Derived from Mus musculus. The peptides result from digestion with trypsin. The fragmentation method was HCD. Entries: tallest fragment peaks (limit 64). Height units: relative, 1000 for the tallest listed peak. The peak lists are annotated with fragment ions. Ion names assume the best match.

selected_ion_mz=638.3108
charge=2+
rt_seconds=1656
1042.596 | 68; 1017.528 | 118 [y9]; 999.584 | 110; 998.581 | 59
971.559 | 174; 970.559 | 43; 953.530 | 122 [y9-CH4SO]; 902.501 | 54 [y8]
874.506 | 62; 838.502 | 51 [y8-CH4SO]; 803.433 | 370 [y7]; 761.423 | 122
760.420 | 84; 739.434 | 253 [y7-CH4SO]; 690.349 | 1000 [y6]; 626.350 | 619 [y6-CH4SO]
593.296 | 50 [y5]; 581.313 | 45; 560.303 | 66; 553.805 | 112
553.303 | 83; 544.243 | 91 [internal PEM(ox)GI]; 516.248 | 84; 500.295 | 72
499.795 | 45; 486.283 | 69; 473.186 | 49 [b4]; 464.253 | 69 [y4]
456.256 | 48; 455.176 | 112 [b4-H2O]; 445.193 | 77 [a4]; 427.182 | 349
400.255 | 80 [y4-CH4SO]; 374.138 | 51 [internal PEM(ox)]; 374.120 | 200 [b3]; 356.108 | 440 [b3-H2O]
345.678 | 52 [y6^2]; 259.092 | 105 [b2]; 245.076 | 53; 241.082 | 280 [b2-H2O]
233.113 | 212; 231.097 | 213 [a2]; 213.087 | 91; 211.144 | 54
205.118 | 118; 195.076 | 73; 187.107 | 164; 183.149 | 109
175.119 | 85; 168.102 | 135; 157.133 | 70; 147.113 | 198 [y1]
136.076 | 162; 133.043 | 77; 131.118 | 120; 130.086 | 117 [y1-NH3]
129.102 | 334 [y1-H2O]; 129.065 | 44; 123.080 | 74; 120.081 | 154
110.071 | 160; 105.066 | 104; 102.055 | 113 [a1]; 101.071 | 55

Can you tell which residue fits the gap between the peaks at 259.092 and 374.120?
Gap: 115.028 | Match: aspartate (D) | Residue mass: 115.027

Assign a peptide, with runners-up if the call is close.
EEDVLPEM(ox)GIK
Confidence in the match: 99%

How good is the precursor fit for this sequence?
Against the calculated m/z of 638.3105, the error is +0.5 ppm.

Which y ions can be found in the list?
y1, y4, y5, y6, y7, y8 and y9.

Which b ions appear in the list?
b2, b3 and b4.

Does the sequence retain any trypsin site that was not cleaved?
Zero.